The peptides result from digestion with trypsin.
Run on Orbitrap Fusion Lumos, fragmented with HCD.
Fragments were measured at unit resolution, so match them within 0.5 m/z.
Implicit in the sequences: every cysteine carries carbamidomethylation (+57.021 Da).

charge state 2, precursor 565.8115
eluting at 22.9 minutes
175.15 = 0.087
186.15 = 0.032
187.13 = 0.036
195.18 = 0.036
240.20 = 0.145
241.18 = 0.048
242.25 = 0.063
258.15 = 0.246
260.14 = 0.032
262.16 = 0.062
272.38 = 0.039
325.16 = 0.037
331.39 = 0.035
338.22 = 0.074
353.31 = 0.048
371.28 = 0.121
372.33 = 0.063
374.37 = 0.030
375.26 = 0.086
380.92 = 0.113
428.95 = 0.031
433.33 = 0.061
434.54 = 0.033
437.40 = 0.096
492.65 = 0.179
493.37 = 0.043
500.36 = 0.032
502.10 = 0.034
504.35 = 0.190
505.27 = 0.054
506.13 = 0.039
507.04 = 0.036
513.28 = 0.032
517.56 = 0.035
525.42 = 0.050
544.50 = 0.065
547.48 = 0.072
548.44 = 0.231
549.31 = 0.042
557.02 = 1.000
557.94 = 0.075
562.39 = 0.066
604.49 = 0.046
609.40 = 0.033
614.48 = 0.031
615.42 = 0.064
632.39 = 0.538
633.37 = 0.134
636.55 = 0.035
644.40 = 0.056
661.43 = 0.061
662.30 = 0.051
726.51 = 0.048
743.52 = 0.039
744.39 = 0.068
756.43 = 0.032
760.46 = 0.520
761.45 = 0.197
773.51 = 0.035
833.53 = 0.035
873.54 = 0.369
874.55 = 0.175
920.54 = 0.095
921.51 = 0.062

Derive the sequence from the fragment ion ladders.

The precursor's neutral mass is 1129.608 Da, given m/z 565.8115 and charge 2+.

Starting from water plus a proton (19.018), the y series reads from the C-terminus:
y1 175.15: +156.13 = R
y2 262.16: +87.01 = S
y3 375.26: +113.10 = L/I
y4 504.35: +129.09 = E
y5 632.39: +128.04 = K/Q
y6 760.46: +128.07 = K/Q
y7 873.54: +113.08 = L/I
Subtracting the last y ion from MH+: 257.08 = a gap consistent with A + W, or C(+57.02) + P, or E + K/Q, or R + T

b ions read from the N-terminal end; the starting point is a proton (1.007):
b2 258.15: +257.14 = a gap consistent with A + W, or C(+57.02) + P, or E + K/Q, or R + T
b3 371.28: +113.13 = L/I
b(n) 756.43: +385.15 = a gap, left open
Gap between the last b ion and the whole peptide (MH+, less water): 356.18 = a gap, left open

Reading, N- to C-terminus: [257.14]L(K/Q)(K/Q)ELSR (unresolved stretches are given as masses). Leu and Ile weigh the same, so both are written L.

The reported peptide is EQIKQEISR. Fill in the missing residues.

Gap 257.14 -> EQ (257.101)
Its calculated mass is 1129.609 Da, and the precursor gives 1129.608.

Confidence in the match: confident
Assignments: y1 175.15, b2-H2O 240.20, b2 258.15, y2 262.16, b3-H2O 353.31, b3 371.28, y3 375.26, y6(2+) 380.92, y7(2+) 437.40, y4 504.35, y4 isotope 505.27, p-H2O(2+) 557.02, b5-H2O 609.40, y5-NH3 615.42, y5 632.39, y5 isotope 633.37, y6-NH3 743.52, b6 756.43, y6 760.46, y6 isotope 761.45, y7 873.54, y7 isotope 874.55